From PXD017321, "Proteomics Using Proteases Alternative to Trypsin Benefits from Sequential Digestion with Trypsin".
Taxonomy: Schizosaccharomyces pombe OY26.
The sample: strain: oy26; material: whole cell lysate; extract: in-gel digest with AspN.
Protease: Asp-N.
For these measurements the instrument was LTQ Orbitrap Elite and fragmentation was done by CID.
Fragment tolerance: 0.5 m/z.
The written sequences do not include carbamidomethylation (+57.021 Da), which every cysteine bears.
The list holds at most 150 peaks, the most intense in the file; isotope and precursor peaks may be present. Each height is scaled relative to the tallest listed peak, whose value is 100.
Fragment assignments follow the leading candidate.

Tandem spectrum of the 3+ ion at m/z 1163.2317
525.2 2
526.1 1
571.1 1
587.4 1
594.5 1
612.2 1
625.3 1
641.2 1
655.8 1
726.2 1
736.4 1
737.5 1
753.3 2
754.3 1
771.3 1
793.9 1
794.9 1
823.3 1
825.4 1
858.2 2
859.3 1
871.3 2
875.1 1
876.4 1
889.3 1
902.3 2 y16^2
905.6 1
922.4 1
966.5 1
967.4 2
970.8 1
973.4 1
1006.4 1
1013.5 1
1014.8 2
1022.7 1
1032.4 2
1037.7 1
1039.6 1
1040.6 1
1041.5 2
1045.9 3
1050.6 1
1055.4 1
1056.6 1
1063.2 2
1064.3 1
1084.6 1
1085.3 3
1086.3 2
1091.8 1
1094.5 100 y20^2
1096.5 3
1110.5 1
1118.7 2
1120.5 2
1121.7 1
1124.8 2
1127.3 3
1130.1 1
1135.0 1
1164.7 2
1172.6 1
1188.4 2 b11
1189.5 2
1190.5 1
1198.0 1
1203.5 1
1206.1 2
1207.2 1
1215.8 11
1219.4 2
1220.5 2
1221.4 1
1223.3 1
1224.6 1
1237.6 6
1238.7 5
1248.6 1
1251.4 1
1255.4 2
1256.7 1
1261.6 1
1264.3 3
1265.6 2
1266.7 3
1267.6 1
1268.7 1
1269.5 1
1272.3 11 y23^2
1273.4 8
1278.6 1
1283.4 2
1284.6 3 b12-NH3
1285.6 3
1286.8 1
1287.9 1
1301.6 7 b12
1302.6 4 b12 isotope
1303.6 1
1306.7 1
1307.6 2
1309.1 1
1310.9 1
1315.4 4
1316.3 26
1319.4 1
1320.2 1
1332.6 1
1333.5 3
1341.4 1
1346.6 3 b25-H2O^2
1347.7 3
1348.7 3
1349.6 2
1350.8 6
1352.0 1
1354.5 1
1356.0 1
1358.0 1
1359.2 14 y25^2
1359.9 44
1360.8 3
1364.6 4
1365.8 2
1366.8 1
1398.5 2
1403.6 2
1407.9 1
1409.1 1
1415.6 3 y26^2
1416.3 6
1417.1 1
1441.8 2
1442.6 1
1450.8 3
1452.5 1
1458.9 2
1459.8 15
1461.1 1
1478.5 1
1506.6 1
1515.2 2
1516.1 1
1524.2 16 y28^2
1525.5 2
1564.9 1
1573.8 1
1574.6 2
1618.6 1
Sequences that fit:
  DNIVESLSSNEIPSAESEYLSTRSTITNTAMK, probability 0.90
PTMs: none
Theoretical neutral mass: 3486.6672 Da
Precursor error: +1.7 ppm
Intensity explained: 34%
Measured neutral mass: 3486.673 Da
Residues the ladder does not order: D1-V4, E5-S6, N10-E11, P13-E16, S17-K32